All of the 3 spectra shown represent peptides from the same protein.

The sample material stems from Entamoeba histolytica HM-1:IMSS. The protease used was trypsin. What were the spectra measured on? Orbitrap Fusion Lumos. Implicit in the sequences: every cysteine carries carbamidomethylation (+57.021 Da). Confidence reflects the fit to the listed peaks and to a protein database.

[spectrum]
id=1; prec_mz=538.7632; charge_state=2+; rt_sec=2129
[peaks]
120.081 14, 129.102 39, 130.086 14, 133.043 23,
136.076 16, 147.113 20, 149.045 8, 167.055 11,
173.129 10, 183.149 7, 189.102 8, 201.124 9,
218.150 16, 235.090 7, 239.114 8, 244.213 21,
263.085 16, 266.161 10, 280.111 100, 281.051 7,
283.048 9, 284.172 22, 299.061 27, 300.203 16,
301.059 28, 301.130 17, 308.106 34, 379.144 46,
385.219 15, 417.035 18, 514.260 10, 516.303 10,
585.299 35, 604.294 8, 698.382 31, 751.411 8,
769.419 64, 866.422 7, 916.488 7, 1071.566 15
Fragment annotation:
- 147.113: y1 +K
- 284.172: y2 +H
- 385.219: y3 +T
- 514.260: y4 +E
- 585.299: y5 +A
- 698.382: y6 +I
- 769.419: y7 +A
- 916.488: y8 +F
- 308.106: b2 +CF
- 379.144: b3 +A
- 129.102: y1-H2O
- 130.086: y1-NH3
- 266.161: y2-H2O
- 751.411: y7-H2O
- 133.043: a1
- 280.111: a2
- 239.114: internal TH
- 120.081: imm(F)
Best candidate: CFAIAETHK, 99%

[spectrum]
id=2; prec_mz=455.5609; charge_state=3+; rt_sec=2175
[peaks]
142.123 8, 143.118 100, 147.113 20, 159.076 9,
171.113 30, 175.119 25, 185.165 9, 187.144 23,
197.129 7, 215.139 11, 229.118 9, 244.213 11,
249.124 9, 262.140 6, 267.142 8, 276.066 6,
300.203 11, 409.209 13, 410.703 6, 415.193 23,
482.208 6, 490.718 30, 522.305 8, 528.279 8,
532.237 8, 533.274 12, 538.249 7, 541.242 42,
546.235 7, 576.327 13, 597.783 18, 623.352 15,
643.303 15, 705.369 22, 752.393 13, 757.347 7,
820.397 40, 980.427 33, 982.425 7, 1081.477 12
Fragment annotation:
- 175.119: y1 +R
- 576.327: y4 +CLK
- 705.369: y5 +E
- 820.397: y6 +D
- 410.703: y6++
- 980.427: y7 +C
- 490.718: y7++
- 1081.477: y8 +T
- 541.242: y8++
- 597.783: y9++ +L
- 171.113: b2 +AV
- 482.208: y7-NH3++
- 532.237: y8-H2O++
- 143.118: a2
- 187.144: internal LT-CO
- 197.129: internal LT-H2O
- 215.139: internal LT
- 276.066: internal CD
Best candidate: AVLTCDECLKR, 99%
Likely also present: REEIDNAEFDK, 3+, precursor 455.88. Ions: y1 147.113, y2 262.140, y3 409.209, b3 415.193, b4 528.279, y4 538.249, b5 643.303, b6 757.347

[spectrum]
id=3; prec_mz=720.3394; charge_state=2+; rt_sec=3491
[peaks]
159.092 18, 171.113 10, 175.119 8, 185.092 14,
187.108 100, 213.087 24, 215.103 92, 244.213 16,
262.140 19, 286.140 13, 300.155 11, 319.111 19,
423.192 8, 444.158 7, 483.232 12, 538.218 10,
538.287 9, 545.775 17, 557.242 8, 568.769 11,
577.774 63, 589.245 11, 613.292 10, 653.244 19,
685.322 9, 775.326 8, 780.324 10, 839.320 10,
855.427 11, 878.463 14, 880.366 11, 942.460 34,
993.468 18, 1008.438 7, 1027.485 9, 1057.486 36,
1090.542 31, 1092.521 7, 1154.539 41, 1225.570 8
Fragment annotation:
- 262.140: y2 +DK
- 538.287: y4 +YI
- 685.322: y5 +M[+15.9949]
- 855.427: y7 +GL
- 942.460: y8 +S
- 1057.486: y9 +D
- 1154.539: y10 +P
- 577.774: y10++
- 1225.570: y11 +A
- 613.292: y11++
- 215.103: b2 +DV
- 286.140: b3 +A
- 878.463: y8-CH4SO
- 1090.542: y10-CH4SO
- 545.775: y10-CH4SO++
- 568.769: y10-H2O++
- 187.108: a2
- 171.113: internal VA
- 185.092: internal PD-CO
- 213.087: internal PD
Best candidate: DVAPDSGLM[+15.9949]YIDK, 99%

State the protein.
phosphoglycerate mutase (2,3-diphosphoglycerate-independent) (EHI_050940, C4LTW4).

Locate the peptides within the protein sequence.
DVAPDSGLMYIDK (170-182), CFAIAETHK (363-371), AVLTCDECLKR (454-464).

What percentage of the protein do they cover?
6%, that is 33 of 555 residues.